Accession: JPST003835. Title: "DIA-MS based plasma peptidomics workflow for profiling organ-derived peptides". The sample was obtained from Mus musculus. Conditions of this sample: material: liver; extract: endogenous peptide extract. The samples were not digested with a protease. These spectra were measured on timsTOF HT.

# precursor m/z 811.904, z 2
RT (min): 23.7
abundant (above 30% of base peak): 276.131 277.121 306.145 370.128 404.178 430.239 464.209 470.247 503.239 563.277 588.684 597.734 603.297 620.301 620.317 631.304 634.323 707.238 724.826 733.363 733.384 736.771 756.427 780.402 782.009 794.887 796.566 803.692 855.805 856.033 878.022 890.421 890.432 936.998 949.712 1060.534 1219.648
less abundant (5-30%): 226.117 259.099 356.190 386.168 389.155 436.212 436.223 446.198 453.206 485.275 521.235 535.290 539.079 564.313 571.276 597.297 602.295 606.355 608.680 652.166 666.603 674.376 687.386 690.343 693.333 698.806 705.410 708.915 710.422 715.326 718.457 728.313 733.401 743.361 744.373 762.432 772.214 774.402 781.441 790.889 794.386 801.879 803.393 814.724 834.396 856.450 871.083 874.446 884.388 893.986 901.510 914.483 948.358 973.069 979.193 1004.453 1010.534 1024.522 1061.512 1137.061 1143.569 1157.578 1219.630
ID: AYASAVGIGTTQVQQE (confidence 99%)
Share of listed intensity explained: 24%
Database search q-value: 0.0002
Organism: Mus musculus
Order not shown by the fragments: A1-A3, S4-A5, G9-T11, Q14-E16
Peak identities:
y3 +QQE: 404.178
y4 +V: 503.239
y5 +Q: 631.304
y8 +GTT: 890.421
y10 +GI: 1060.534
b3 +AYA: 306.145
b5 +SA: 464.209
b6 +V: 563.277
b7 +G: 620.301
b8 +I: 733.384
b13: 1219.630
y3-H2O: 386.168
y6-NH3: 715.326
b5-H2O: 446.198
b7-H2O: 602.295
a6: 535.290
parent-NH3²⁺: 803.393
internal QVQ: 356.190